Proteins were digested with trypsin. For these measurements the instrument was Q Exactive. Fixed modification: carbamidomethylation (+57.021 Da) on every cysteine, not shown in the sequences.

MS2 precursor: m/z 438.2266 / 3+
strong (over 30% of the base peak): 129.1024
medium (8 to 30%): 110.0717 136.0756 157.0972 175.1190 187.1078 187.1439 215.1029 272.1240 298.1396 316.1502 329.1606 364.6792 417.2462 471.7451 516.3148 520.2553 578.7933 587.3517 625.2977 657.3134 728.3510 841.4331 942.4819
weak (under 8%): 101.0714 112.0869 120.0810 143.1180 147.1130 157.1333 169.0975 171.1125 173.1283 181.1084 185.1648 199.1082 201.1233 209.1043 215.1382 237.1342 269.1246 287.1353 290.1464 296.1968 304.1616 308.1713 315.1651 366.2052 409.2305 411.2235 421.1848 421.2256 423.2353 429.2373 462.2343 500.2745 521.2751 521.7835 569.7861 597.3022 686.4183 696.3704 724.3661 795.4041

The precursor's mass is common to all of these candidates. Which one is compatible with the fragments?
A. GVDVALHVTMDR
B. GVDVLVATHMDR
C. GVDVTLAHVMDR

C, sequence GVDVTLAHVMDR.

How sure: high
Peak labels:
* 129.1024 = a2
* 187.1078 = internal VD-CO
* 728.3510 = y6
* 175.1190 = y1
* 657.3134 = y5
* 157.0972 = b2
* 471.7451 = y8^2+
* 520.2553 = y4
* 329.1606 = y5^2+
* 942.4819 = y8
* 215.1029 = internal VD
* 187.1439 = internal TL-CO
* 316.1502 = internal DVT
* 364.6792 = y6^2+
* 841.4331 = y7
* 298.1396 = internal DVT-H2O
* 578.7933 = y10^2+
* 110.0717 = immonium H
* 272.1240 = b3
* 215.1382 = internal TL
* 521.2751 = y9^2+
* 421.1848 = y3
* 421.2256 = y7^2+
* 209.1043 = internal AH
* 201.1233 = internal VT
* 423.2353 = internal TLAH
* 173.1283 = internal VT-CO
* 429.2373 = internal DVTL
* 237.1342 = internal HV
* 569.7861 = b11^2+
* 308.1713 = internal AHV
* 290.1464 = y2
* 181.1084 = internal AH-CO
* 112.0869 = immonium R-NH3